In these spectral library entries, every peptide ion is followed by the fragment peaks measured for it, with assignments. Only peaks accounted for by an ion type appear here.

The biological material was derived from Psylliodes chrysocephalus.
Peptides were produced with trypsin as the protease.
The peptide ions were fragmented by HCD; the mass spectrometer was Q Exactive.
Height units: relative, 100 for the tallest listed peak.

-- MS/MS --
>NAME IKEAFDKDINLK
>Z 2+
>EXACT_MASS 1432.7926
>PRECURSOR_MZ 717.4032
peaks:
120.081; 14 <Imm-F>
129.102; 100 <y1-H2O>
130.086; 14 <y1-NH3>
147.113; 30 <y1>
242.186; 19 <b2>
260.196; 10 <y2>
371.229; 11 <b3>
487.326; 11 <y4>
587.806; 9 <b10(2+)>
596.814; 13 <y10(2+)>
660.864; 33 <y11(2+)>
992.550; 11 <y8>
1063.583; 16 <y9>
1192.624; 26 <y10>
Probability correct: 0.99

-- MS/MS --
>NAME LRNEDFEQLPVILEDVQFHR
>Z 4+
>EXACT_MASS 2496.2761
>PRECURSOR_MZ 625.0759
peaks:
175.119; 19 <y1>
197.129; 67 <internal PV>
235.108; 19 <internal DF-CO>
243.132; 15 <internal LE>
263.103; 31 <internal DF>
310.212; 46 <internal LPV>
451.582; 29 <y11(3+)>
452.713; 18 <b7(2+)>
459.248; 18 <y3>
516.743; 14 <b8(2+)>
578.809; 34 <y9(2+)>
587.303; 21 <y4>
628.305; 55 <b5>
676.870; 100 <y11(2+)>
686.375; 19 <y5>
775.372; 40 <b6>
801.404; 32 <y6>
904.419; 44 <b7>
930.444; 50 <y7>
1032.475; 73 <b8>
1043.526; 58 <y8>
1145.556; 13 <b9>
1156.611; 45 <y9>
Probability correct: 0.99